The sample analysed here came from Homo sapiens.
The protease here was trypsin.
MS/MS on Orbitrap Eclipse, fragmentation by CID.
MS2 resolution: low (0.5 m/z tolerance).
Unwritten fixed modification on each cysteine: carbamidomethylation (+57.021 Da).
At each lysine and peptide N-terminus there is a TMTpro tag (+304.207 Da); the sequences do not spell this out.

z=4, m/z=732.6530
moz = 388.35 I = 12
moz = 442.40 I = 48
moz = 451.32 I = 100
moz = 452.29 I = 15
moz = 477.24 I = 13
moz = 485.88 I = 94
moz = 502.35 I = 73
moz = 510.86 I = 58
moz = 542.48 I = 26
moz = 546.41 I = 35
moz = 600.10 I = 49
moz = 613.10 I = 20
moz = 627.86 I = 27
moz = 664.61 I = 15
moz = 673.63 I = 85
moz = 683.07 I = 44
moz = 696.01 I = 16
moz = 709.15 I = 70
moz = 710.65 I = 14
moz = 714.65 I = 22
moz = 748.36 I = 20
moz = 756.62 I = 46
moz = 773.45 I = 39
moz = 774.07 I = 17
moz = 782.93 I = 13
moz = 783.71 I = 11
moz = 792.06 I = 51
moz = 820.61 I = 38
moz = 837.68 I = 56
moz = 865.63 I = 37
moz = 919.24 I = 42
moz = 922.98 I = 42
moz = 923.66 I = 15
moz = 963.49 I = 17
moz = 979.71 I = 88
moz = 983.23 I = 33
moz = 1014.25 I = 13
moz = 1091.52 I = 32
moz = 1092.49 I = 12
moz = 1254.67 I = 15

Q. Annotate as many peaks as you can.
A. 451.32 is y1 +K | 442.40 is y2++ +K | 485.88 is y3++ +S | 542.48 is y4++ +I | 600.10 is y5++ +D | 673.63 is y6++ +F | 709.15 is y7++ +A | 773.45 is y8++ +E | 837.68 is y9++ +Q | 919.24 is y10++ +Y | 613.10 is y10+++ | 983.23 is y12++ +GA | 748.36 is b4 | 963.49 is b6 +SQ | 1091.52 is b8 +GA | 1254.67 is b9 +Y | 627.86 is b9++ | 756.62 is b11++ +QE | 792.06 is b12++ +A | 922.98 is b14++ +FD | 979.71 is b15++ +I | 683.07 is b10-H2O++ | 782.93 is b12-H2O++ | 1014.25 is b16-H2O++ | 865.63 is b13++ or y2-H2O | 452.29 is y1 isotope | 1092.49 is b8 isotope

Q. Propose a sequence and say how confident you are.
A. TIDNSQGAYQEAFDISKK
Confidence in the match: firm

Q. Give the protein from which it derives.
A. 14-3-3 protein theta (YWHAQ, P27348), residues 141 to 158.